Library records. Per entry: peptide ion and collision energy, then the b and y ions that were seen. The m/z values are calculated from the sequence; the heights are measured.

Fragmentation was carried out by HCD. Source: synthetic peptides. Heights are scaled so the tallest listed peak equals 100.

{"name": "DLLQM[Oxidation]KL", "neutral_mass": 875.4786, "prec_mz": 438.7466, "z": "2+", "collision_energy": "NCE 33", "m_z": [132.102,229.118,260.197,324.691,342.202,407.232,535.291,648.375], "relInt": [14.3,100.0,38.1,19.0,4.8,66.7,38.1,81.0], "ann": ["y1","b2","y2","y5++","b3","y3","y4","y5"]}

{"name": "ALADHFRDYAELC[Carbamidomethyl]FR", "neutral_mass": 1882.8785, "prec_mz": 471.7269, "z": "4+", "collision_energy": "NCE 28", "m_z": [161.597,175.119,185.128,241.613,298.155,322.187,463.728,482.218,505.238,508.251,543.581,545.259,567.260,580.778,595.302,604.954,645.299,688.824,701.841,724.345,757.354,795.382,814.867,850.386,926.448,958.445,1160.548,1289.591], "relInt": [2.0,14.0,15.0,8.0,7.0,36.0,11.0,96.0,12.0,2.0,4.0,27.0,41.0,42.0,35.0,17.0,100.0,9.0,8.0,8.0,6.0,2.0,3.0,3.0,2.0,2.0,3.0,2.0], "ann": ["y2++","y1","b2","y3++","y4++","y2","b8++","y3","y11+++","b5","y12+++","b9++","y13+++","b10++","y4","y14+++","b11++","y10++","b12++","y5","y11++","y6","y12++","y13++","b8","y7","b10","b11"]}

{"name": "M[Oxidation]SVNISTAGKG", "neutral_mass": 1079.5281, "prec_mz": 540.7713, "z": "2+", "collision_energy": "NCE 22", "m_z": [204.134,235.075,261.156,332.193,334.143,433.241,448.186,503.255,520.273,561.270,633.357,648.302,747.400,820.387,846.468,877.408,933.500], "relInt": [9.1,72.7,27.3,22.7,59.1,22.7,18.2,13.6,100.0,45.5,27.3,4.5,100.0,9.1,45.5,4.5,18.2], "ann": ["y2","b2","y3","y4","b3","y5","b4","b10++","y6","b5","y7","b6","y8","b8","y9","b9","y10"]}

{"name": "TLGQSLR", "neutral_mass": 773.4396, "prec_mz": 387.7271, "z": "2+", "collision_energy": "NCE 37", "m_z": [175.119,215.139,288.203,375.235,503.294,560.315,673.399], "relInt": [26.0,7.0,4.0,10.0,7.0,100.0,8.0], "ann": ["y1","b2","y2","y3","y4","y5","y6"]}

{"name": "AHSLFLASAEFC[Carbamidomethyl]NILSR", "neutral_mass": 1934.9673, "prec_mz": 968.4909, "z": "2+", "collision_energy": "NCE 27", "m_z": [175.119,209.103,262.151,296.135,375.235,409.219,488.319,556.288,602.362,669.372,740.409,762.393,827.441,898.478,909.461,932.972,1027.521,1038.504,1109.541,1174.589,1196.573,1267.610,1380.694,1527.762,1561.747,1640.846,1674.831,1727.879], "relInt": [8.1,100.0,13.5,45.9,16.2,32.4,4.1,59.5,6.8,60.8,52.7,13.5,18.9,8.1,27.0,13.5,12.2,29.7,33.8,5.4,86.5,86.5,54.1,44.6,4.1,17.6,2.7,39.2], "ann": ["y1","b2","y2","b3","y3","b4","y4","b5","y5","b6","b7","y6","b8","b9","y7","y16++","b10","y8","y9","b11","y10","y11","y12","y13","b14","y14","b15","y15"]}

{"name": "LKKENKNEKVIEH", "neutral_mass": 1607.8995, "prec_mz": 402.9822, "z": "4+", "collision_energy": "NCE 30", "m_z": [156.077,199.605,242.186,249.140,285.119,313.187,370.868,371.235,371.552,377.708,398.203,404.575,434.730,456.581,485.284,492.777,497.272,498.777,499.279,555.799,556.825,606.359,620.320,625.367,684.367], "relInt": [100.0,2.0,5.0,7.0,24.0,4.0,5.0,1.0,12.0,1.0,27.0,6.0,4.0,17.0,1.0,3.0,14.0,2.0,38.0,3.0,4.0,2.0,4.0,2.0,6.0], "ann": ["y1","y3++","b2","y4++","y2","y5++","y9+++","b6++","b9+++","y6++","y3","b10+++","y7++","y11+++","b12+++","b8++","y4","y8++","y12+++","y9++","b9++","b10++","y10++","y5","y11++"]}

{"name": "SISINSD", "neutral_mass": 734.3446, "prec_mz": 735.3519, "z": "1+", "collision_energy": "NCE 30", "m_z": [201.123,288.155,335.120,401.239,448.204,535.236], "relInt": [52.0,82.7,100.0,45.3,33.3,60.0], "ann": ["b2","b3","y3","b4","y4","y5"]}

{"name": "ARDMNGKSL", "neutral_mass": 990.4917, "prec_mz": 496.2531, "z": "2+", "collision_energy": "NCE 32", "m_z": [132.102,219.134,228.146,343.172,404.250,430.706,474.213,588.256,645.277,773.372], "relInt": [18.0,36.0,9.0,22.0,9.0,90.0,19.0,53.0,89.0,100.0], "ann": ["y1","y2","b2","b3","y4","b8++","b4","b5","b6","b7"]}